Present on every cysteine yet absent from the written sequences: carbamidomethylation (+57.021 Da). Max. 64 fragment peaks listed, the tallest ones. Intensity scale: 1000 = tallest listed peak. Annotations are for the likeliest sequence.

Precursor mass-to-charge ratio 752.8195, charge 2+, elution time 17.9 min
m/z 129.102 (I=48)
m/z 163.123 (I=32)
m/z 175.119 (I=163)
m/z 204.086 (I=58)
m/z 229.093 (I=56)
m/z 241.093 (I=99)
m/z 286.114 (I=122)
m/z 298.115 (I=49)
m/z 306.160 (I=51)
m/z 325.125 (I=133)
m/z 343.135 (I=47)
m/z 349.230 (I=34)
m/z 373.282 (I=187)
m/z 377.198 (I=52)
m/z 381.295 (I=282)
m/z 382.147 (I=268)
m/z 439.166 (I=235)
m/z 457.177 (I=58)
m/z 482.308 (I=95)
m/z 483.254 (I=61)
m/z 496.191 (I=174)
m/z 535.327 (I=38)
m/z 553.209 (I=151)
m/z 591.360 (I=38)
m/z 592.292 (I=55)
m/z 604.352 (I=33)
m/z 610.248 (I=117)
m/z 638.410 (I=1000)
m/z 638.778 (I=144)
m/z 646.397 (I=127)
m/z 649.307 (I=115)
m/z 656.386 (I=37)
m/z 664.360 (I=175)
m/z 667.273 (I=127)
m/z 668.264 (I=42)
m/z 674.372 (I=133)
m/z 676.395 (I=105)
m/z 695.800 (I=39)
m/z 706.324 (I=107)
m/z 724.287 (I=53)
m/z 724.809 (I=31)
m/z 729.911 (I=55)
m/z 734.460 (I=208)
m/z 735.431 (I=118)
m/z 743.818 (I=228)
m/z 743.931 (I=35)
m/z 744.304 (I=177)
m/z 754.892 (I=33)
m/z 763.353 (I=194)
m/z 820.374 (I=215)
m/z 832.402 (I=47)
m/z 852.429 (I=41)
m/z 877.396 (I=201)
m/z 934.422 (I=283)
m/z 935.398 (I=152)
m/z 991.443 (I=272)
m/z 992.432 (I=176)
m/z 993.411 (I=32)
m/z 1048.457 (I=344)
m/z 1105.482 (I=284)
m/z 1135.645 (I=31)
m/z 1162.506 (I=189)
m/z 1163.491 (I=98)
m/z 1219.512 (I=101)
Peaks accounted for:
- 175.119: y1
- 229.093: b4
- 286.114: b5
- 306.160: y2
- 325.125: b6-H2O
- 343.135: b6
- 377.198: y3
- 382.147: b7-H2O
- 439.166: b8-H2O
- 457.177: b8
- 496.191: b9-H2O
- 553.209: b10-H2O
- 592.292: y6
- 638.778: y18++
- 649.307: y7
- 695.800: y20++
- 706.324: y8
- 724.287: b13-H2O
- 743.818: precursor-H2O++
- 744.304: precursor-NH3++
- 763.353: y9
- 820.374: y10
- 877.396: y11
- 934.422: y12
- 991.443: y13
- 1048.457: y14
- 1105.482: y15
- 1162.506: y16
- 1219.512: y17
Suggested sequence: GGGGGGGGGGGGGGGGGGTAMR
Posterior probability: 99%
Mods: none; Calculated monoisotopic mass: 1503.6233 Da; Precursor mass error: +0.8 ppm; Share of listed intensity explained: 53%; Cleavages seen: 17 of 21; Protein match: Calpain small subunit 1 (CAPNS1, P04632); Measured neutral mass: 1503.624 Da; Order not fixed by the main ion series: G17-T19

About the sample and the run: Sampled organism(s): Homo sapiens. Conditions of this sample: material: FFPE prostate tissue; extract: whole cell protein extract; method: super-SILAC spike-in, SAX fractionation, Q Exactive. The method of fragmentation was HCD.